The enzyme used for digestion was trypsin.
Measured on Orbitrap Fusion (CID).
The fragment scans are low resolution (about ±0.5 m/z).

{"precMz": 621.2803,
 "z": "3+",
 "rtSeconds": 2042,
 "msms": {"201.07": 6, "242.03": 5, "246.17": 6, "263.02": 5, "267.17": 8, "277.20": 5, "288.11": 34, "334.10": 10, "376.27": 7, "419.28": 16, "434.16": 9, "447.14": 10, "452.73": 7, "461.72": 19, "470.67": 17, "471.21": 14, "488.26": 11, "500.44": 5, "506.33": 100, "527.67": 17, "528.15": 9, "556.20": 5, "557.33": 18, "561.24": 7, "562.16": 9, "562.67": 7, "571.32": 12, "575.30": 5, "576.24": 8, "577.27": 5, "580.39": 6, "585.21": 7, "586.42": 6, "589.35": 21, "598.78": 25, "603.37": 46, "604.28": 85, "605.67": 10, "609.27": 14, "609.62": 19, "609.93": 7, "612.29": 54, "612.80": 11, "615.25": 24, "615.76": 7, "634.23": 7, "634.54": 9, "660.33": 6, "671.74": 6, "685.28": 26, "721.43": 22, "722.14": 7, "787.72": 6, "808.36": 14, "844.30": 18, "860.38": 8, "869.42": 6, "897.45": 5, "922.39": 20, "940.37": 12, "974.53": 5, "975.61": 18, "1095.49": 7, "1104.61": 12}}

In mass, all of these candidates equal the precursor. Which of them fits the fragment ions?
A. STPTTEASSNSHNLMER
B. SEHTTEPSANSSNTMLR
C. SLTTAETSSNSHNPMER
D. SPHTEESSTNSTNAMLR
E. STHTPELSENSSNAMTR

Choose B, SEHTTEPSANSSNTMLR.

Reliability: very strong, 99%
Fragment annotation: y2 288.11 | y3 419.28 | y8-H2O²⁺ 452.73 | y8²⁺ or b9-H2O²⁺ 461.72 | b9²⁺ 470.67 | y9-H2O²⁺ 488.26 | b10²⁺ 527.67 | b5 556.20 | b11-H2O²⁺ 562.16 | b11²⁺ 571.32 | y11-H2O²⁺ 580.39 | y11²⁺ 589.35 | b12-H2O²⁺ 605.67 | y5 634.23 | b13²⁺ 671.74 | b6 685.28 | y6 721.43 | b15²⁺ 787.72 | y7 808.36 | b16²⁺ 844.30 | b8 869.42 | y8 922.39 | b9 940.37